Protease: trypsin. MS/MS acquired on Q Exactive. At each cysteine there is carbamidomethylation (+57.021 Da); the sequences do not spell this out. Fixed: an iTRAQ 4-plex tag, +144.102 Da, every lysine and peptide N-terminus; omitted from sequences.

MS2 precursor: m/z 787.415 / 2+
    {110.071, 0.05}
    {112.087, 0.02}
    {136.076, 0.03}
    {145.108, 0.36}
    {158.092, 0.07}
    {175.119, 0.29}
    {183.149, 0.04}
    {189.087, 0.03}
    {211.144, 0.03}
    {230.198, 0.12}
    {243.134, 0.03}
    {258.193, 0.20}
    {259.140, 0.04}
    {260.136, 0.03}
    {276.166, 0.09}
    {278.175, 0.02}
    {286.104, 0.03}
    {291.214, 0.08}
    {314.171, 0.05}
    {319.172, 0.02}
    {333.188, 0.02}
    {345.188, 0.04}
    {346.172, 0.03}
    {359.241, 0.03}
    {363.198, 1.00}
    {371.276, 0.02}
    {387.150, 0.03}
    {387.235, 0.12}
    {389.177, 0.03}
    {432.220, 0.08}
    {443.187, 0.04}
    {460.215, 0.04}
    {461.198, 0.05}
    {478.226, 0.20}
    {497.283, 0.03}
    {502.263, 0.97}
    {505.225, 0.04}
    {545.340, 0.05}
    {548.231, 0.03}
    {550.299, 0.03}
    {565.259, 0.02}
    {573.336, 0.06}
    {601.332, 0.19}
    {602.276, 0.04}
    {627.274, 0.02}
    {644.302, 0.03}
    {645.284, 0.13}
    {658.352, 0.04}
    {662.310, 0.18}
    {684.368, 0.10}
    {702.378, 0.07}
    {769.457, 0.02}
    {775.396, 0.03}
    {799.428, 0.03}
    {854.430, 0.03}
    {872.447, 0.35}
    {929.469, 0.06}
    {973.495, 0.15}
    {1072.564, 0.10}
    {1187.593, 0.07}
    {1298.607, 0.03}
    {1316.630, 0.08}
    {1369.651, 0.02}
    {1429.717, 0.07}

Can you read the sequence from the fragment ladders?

For the precursor at m/z 787.415 in charge state 2+, the neutral mass is 1572.815 Da.

From a start of water plus a proton (19.018), the y ions read from the C-terminal end:
y1 175.119: +156.101 = R
y2 276.166: +101.047 = T
y3 363.198: +87.032 = S
y4 478.226: +115.028 = D
y5 565.259: +87.033 = S
y6 662.310: +97.051 = P
y7 775.396: +113.086 = L/I
y8 872.447: +97.051 = P
y9 973.495: +101.048 = T
y10 1072.564: +99.069 = V
y11 1187.593: +115.029 = D
y12 1316.630: +129.037 = E
Mass difference, last y ion to MH+: 257.19 = L/I with the terminal +144.10

b series, N-terminal residue first, counted from a proton (1.007):
b1 258.193: +257.186 = L/I with the terminal +144.10
b2 387.235: +129.042 = E
b3 502.263: +115.028 = D
b4 601.332: +99.069 = V
b5 702.378: +101.046 = T
b6 799.428: +97.050 = P

The peptide IEDVTPIPSDSTR is the match, with a theoretical mass of 1572.812 Da. Caveat: nothing in these steps tells L from I.

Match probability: 0.99
Explained peaks:
112.087 → immonium R-NH3
145.108 → tag ion
158.092 → y1-NH3+
175.119 → y1+
183.149 → internal PI-CO
189.087 → internal ST
211.144 → internal PI
230.198 → a1+
258.193 → b1+
259.140 → y2-NH3+
276.166 → y2+
345.188 → y3-H2O+
346.172 → y3-NH3+
359.241 → a2+
363.198 → y3+
387.150 → internal PSDS
387.235 → b2+
460.215 → y4-H2O+
461.198 → y4-NH3+
478.226 → y4+
502.263 → b3+
548.231 → y5-NH3+
565.259 → y5+
573.336 → a4+
601.332 → b4+
644.302 → y6-H2O+
645.284 → y6-NH3+
662.310 → y6+
684.368 → b5-H2O+
702.378 → b5+
775.396 → y7+
799.428 → b6+
854.430 → y8-H2O+
872.447 → y8+
973.495 → y9+
1072.564 → y10+
1187.593 → y11+
1316.630 → y12+